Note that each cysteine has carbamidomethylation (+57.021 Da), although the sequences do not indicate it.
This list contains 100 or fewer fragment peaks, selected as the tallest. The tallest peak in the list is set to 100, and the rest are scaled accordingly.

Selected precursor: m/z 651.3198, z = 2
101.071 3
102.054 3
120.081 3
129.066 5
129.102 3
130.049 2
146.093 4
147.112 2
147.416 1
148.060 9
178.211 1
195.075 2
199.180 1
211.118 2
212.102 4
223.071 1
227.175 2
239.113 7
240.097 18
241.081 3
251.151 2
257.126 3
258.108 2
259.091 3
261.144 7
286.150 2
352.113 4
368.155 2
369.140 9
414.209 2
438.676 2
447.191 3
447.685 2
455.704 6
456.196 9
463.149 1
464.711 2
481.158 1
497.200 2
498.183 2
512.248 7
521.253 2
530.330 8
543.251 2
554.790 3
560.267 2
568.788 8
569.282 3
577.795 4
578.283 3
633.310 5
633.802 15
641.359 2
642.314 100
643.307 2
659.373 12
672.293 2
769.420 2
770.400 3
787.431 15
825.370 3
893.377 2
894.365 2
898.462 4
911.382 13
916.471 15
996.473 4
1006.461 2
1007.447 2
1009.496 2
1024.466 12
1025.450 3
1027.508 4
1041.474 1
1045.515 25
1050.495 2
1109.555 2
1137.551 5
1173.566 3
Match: QQEEQERLLE - very strong, 99%
Modified residues: none; Calculated mass: 1300.6259 Da; Error: -0.7 ppm; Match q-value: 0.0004; Order not shown by the fragments: none
Peak labels: a1 = 101.071, imm E = 102.054, y1-18 = 130.049, y1 = 148.060, int(LL-28) = 199.180, int(LL) = 227.175, b2-18 = 239.113, b2-17 = 240.097, int(EE-18) = 241.081, b2 = 257.126, int(QE) = 258.108, int(EE) = 259.091, y2 = 261.144, int(ER) = 286.150, b3-18 = 368.155, b3-17 = 369.140, int(QER) = 414.209, b7-18(2+) = 455.704, b7-17(2+) = 456.196, b7(2+) = 464.711, b4-18 = 497.200, b4-17 = 498.183, b8-18(2+) = 512.248, b8(2+) = 521.253, y4 = 530.330, int(EQER) = 543.251, b9-18(2+) = 568.788, b9-17(2+) = 569.282, b9(2+) = 577.795, y9-18(2+) = 578.283, y5-18 = 641.359, precursor-18(2+) = 642.314, y5 = 659.373, y6-18 = 769.420, y6-17 = 770.400, y6 = 787.431, y7-18 = 898.462, b7-17 = 911.382, y7 = 916.471, b8-17 = 1024.466, y8-18 = 1027.508, y8 = 1045.515, b9-17 = 1137.551, y9 = 1173.566

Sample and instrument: Sample details: run type: standard; material: synthetic tryptic peptide pool. Fragment spectra were generated by HCD and measured on Orbitrap Fusion ETD. Material: synthetic peptides.